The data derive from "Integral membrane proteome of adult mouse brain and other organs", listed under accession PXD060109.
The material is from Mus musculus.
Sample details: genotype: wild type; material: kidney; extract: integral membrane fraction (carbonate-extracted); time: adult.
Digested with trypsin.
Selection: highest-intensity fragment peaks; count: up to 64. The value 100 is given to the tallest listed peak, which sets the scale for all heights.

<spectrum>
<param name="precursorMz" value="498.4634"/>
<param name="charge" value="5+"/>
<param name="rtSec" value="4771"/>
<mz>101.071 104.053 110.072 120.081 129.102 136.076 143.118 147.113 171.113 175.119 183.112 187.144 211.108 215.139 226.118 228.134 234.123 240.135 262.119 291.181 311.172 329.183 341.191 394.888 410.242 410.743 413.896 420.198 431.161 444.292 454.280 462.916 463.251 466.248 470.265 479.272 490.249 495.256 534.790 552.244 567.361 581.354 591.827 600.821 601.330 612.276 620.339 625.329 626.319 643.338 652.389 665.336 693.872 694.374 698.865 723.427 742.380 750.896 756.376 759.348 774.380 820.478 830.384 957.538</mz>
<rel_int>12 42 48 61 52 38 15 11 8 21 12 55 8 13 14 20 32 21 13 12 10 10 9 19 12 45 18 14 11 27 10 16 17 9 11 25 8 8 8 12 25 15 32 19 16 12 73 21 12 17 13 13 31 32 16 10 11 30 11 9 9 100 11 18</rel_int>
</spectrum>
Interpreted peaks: 175.12 = y1 +R | 444.29 = y4 +GVL | 581.35 = y5 +H | 291.18 = y5²⁺ | 652.39 = y6 +A | 723.43 = y7 +A | 820.48 = y8 +P | 410.74 = y8²⁺ | 957.54 = y9 +H | 479.27 = y9²⁺ | 591.83 = y11²⁺ +PQ | 394.89 = y11³⁺ | 620.34 = y12²⁺ +G | 413.90 = y12³⁺ | 693.87 = y13²⁺ +F | 462.92 = y13³⁺ | 750.90 = y14²⁺ +N | 329.18 = b3 +EKA | 643.34 = b6 +VTN | 774.38 = b7 +M | 534.79 = y10-NH3²⁺ | 742.38 = y14-NH3²⁺ | 240.14 = b2-H2O | 311.17 = b3-H2O | 410.24 = b4-H2O | 625.33 = b6-H2O | 626.32 = b6-NH3 | 756.38 = b7-H2O | 143.12 = internal-AV-CO | 171.11 = internal-AV | 187.14 = internal-TL-CO | 215.14 = internal-TL | 226.12 = internal-PQ | 228.13 = internal-LN | 234.12 = internal-NF-CO | 262.12 = internal-NF | 420.20 = internal-GPQH | 101.07 = immonium Q | 104.05 = immonium M | 110.07 = immonium H | 120.08 = immonium F | 463.25 = y13³⁺ 13C | 694.37 = y13²⁺ 13C
Call: EKAVTNMTLNFGPQHPAAHGVLR
Estimated confidence: 0.99
Close rivals: none found
PTMs: none
Molecular formula: C109H174N34O31S
Calculated mass: 2487.2805 Da
Backbone bonds with an ion: 14 of 22
Taxon: Mus musculus
Precursor neutral mass: 2487.281 Da